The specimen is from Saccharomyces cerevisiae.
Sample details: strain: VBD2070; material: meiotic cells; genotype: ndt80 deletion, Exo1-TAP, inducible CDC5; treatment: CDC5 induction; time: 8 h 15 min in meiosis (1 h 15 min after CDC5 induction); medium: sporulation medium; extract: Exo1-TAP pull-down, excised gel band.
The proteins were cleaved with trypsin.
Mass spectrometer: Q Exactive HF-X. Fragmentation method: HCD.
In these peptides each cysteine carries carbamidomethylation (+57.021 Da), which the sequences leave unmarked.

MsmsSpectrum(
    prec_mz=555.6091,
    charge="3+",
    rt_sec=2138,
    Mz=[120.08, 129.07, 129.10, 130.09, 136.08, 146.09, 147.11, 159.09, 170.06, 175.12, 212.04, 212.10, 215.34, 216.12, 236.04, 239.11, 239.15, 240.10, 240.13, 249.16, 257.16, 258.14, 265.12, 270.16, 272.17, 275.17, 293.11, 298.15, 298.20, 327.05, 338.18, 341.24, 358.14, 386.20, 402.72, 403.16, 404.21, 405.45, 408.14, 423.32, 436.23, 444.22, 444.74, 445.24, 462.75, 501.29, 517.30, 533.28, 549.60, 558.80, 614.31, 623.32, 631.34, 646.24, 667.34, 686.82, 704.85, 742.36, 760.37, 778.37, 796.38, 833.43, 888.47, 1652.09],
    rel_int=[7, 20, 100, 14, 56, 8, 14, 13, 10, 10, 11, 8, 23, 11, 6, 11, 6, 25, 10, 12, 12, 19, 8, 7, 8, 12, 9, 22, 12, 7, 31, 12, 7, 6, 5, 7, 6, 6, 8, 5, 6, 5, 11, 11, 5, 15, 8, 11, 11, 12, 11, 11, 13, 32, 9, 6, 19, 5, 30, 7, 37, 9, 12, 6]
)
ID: QQYEDIKENLEQK
Probability: 0.99
Mods: none | Molecular formula: C71H113N19O27 | Explained intensity: 59% | Backbone bonds with an ion: 11 of 12 | Protein match: Synaptonemal complex protein ZIP1 (ZIP1, P31111) | Measured neutral mass: 1663.805 Da | Stretches of unproven order: none
Fragment annotation:
| m/z | ion |
|---|---|
| 129.10 | y1-H2O |
| 130.09 | y1-NH3 |
| 136.08 | Imm-Y |
| 147.11 | y1 |
| 239.11 | b2-H2O |
| 240.10 | b2-NH3 |
| 257.16 | y2-H2O |
| 258.14 | y2-NH3 |
| 265.12 | int. YE-CO |
| 275.17 | y2 |
| 293.11 | int. YE |
| 386.20 | y3-H2O |
| 403.16 | b3-NH3 |
| 404.21 | y3 |
| 408.14 | int. YED |
| 436.23 | y7-NH3++ |
| 444.22 | b7-H2O++ |
| 444.74 | y7++ |
| 445.24 | y7++ isotope |
| 501.29 | y8++ |
| 517.30 | y4 |
| 549.60 | p-H2O+++ |
| 558.80 | y9++ |
| 614.31 | y5-NH3 |
| 623.32 | y10++ |
| 631.34 | y5 |
| 646.24 | b5-H2O |
| 686.82 | b11-H2O++ |
| 704.85 | y11++ |
| 742.36 | y6-H2O |
| 760.37 | y6 |
| 888.47 | y7 |